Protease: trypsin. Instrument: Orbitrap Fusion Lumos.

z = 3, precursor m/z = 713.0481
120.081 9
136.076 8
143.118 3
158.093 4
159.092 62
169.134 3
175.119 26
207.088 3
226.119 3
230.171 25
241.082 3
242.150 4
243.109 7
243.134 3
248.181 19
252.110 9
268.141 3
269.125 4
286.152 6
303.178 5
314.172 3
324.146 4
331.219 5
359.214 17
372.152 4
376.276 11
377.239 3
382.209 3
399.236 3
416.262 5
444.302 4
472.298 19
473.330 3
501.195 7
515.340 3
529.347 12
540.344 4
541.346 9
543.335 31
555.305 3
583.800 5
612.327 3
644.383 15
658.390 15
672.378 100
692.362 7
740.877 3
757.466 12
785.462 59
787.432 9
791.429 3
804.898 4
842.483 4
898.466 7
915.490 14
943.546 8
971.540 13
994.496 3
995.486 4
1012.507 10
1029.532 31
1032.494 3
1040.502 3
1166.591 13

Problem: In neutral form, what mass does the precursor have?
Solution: The m/z less the proton mass (1.00728), all multiplied by 3, is 2136.122 Da.

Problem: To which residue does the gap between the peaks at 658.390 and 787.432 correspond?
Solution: A residue mass of 129.043, that of glutamate (E), matches the observed gap of 129.042.

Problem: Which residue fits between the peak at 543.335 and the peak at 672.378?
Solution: The residue mass of glutamate (E) is 129.043, which matches the gap of 129.043.

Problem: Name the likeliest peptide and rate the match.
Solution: [+229.1629]-ELAELWHNQEELLQR (confidence 0.99)

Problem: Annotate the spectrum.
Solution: 158.093 = y1-NH3; 159.092 = Imm-W; 175.119 = y1; 230.171 = cleaved tag; 242.150 = int(LQ); 243.109 = int(NQ); 243.134 = int(EL); 252.110 = int(HN); 286.152 = y2-NH3; 303.178 = y2; 314.172 = int(LAE); 324.146 = int(WH); 331.219 = a1; 359.214 = b1; 372.152 = int(NQE); 399.236 = y3-NH3; 416.262 = y3; 444.302 = a2; 472.298 = b2; 501.195 = int(NQEE); 515.340 = a3; 529.347 = y4; 543.335 = b3; 583.800 = y9(2+); 644.383 = a4; 658.390 = y5; 672.378 = b4; 757.466 = a5; 785.462 = b5; 787.432 = y6; 804.898 = b11(2+); 898.466 = y7-NH3; 915.490 = y7; 943.546 = a6; 971.540 = b6; 1012.507 = y8-NH3; 1029.532 = y8; 1166.591 = y9

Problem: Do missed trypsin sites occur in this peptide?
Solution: None were missed.

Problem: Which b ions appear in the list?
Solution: b1, b2, b3, b4, b5, b6 and b11.

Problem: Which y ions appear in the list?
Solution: y1, y2, y3, y4, y5, y6, y7, y8 and y9.